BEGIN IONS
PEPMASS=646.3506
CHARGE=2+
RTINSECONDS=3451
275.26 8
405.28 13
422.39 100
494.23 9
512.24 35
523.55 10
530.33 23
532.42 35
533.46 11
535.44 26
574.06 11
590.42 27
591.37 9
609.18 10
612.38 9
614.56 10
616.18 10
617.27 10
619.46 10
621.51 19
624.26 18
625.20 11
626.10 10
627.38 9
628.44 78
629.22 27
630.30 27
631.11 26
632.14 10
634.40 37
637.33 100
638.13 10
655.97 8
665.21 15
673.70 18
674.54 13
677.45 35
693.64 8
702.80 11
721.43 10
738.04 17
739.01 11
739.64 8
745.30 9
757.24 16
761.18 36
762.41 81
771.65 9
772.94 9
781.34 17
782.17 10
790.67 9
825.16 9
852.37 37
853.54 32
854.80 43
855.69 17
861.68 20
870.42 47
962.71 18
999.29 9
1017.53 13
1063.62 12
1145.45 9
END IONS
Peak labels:
275.26 y2 +QK
422.39 y3 +M[+15.9949]
535.44 y4 +L
762.41 y6 +NL
861.68 y7 +V
962.71 y8 +T
1063.62 y9 +T
532.42 y9^2+
530.33 b5
870.42 b8 +NLL
1017.53 b9 +M[+15.9949]
405.28 y3-NH3
627.38 b6-NH3
637.33 precursor-H2O^2+
Candidates, best first: {"DLTTVNLLM[+15.9949]QK": 0.99}
Monoisotopic mass: 1290.6853 Da; Mass error: +1.0 ppm; Matched intensity: 37%; Observed mass: 1290.687 Da; Residues whose order the peaks leave open: D1-L2, N6-L7, Q10-K11

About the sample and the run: Organism(s): Magallana gigas. Proteins were cut into peptides with trypsin. Tandem mass spectra were obtained by CID. Expect fragment mass errors of up to 0.5 m/z.